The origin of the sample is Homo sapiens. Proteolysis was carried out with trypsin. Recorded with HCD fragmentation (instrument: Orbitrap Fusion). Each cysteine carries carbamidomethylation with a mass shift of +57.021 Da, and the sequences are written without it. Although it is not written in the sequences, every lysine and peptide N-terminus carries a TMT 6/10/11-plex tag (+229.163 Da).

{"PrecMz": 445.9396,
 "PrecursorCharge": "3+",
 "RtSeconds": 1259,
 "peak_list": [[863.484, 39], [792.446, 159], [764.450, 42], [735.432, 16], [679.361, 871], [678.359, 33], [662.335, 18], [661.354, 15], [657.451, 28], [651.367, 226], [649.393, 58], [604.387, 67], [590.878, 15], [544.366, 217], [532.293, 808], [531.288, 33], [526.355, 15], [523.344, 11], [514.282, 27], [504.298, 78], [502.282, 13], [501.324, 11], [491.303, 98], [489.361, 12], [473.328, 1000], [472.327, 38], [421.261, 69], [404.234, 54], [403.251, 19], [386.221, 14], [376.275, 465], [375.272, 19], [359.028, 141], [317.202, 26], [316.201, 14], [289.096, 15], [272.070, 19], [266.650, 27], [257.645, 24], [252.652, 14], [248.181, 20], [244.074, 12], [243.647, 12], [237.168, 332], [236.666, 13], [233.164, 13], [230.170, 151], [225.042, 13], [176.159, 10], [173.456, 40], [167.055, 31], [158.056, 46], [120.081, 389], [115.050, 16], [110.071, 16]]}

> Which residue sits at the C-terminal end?
It is lysine (K).

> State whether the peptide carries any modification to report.
Modifications to report: none.

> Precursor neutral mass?
Subtract 1.00728 from the m/z and multiply the result by 3: 1334.797 Da.

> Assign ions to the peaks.
473.328 y(2); 679.361 b(4); 532.293 b(3); 376.275 y(1); 120.081 imm(F); 237.168 y(2)(2+); 651.367 a(4); 544.366 y(3); 792.446 b(5); 230.170 tag ion; 504.298 a(3); 404.234 b(2); 764.450 a(5); 863.484 b(6); 657.451 y(4); 514.282 b(3)-H2O; 317.202 b(1); 662.335 b(4)-NH3; 526.355 y(3)-H2O; 661.354 b(4)-H2O; 386.221 b(2)-H2O

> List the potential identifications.
1) SSQFLAPK (99%)

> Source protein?
START domain-containing protein 10 (STARD10, Q9Y365), residues 203 to 210.

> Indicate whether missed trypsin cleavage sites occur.
None.

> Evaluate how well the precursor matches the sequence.
From the calculated m/z, 445.9394, an error of +0.4 ppm follows.

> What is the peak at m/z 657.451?
Peak at m/z 657.451, assigned y(4): the last 4 residues (LAPK), charge 1+.